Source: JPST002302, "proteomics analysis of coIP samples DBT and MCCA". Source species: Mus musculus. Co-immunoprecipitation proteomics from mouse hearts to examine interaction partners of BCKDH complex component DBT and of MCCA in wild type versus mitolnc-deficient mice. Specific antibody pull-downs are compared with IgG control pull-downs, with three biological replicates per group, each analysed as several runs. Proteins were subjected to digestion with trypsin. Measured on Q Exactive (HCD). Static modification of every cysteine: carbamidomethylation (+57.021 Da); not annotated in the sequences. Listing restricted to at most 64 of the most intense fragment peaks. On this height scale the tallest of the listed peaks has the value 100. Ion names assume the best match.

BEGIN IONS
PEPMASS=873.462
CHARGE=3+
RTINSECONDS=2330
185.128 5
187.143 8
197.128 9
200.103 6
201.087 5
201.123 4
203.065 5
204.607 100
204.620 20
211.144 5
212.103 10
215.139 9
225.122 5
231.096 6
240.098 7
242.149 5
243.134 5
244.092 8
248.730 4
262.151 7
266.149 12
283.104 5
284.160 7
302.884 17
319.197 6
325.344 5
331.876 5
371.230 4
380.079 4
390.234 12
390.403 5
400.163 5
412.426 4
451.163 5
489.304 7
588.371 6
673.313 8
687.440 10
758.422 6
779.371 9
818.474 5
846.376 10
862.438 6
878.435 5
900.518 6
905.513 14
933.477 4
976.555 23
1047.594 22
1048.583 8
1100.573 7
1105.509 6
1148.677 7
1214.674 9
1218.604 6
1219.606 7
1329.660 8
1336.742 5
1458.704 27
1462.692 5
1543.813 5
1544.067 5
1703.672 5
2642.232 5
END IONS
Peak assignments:
* 187.143 = a2
* 197.128 = b2-18
* 201.123 = y2-17
* 215.139 = b2
* 319.197 = y3
* 371.230 = internal VVAT
* 390.234 = y4
* 489.304 = y5
* 588.371 = y6
* 687.440 = y7
* 818.474 = y8
* 905.513 = y9
* 976.555 = y10
* 1047.594 = y11
* 1329.660 = b11
* 1458.704 = b12
Assignment: ITQETIRQETEEIAASMVVVATAK
Estimated probability: 99%
Modifications: none; Molecular formula: C111H192N30O40S; Share of listed intensity explained: 30%; Measured neutral mass: 2617.364 Da